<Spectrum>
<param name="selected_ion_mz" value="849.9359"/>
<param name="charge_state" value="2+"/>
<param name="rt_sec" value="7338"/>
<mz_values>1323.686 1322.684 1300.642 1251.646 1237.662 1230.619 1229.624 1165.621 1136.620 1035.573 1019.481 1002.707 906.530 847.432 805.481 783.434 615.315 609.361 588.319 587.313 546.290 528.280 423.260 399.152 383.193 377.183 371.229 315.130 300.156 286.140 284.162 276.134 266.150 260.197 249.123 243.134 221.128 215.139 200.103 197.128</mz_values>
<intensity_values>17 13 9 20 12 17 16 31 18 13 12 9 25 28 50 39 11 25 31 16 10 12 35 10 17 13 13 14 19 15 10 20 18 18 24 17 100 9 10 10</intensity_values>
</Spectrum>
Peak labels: 197.128 int(PV); 200.103 int(QA); 221.128 a(2); 249.123 b(2); 260.197 y(2); 266.150 int(PVS-H2O); 276.134 int(FQ); 284.162 int(PVS); 315.130 int(QAD); 377.183 b(3); 423.260 y(3); 546.290 int(PVSVY); 609.361 y(5); 805.481 y(7); 906.530 y(8); 1035.573 y(9); 1136.620 y(10); 1251.646 y(11); 1322.684 y(12); 1323.686 y(12) M+1
Possible identities:
1. TFQADTETPVSVYLK (0.99)
Chemical formula: C77H119N17O26 | Source protein: Anthranilate synthase component 1 (trpE, Q8KCH3) | Order taken from the database: T1-F2, P9-V10, S11-V12, L14-K15
Probably mixed in: IEGVAPLGDPVEM[Oxidation]TVR/2 at m/z 849.94, with 243.134 b(2); 300.156 b(3); 847.432 y(7); 1019.481 y(9); 1229.624 y(11)

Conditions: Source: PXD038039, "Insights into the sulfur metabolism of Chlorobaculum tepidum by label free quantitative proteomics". The sample originates from Chlorobaculum tepidum TLS. enzyme=trypsin. These are HCD spectra.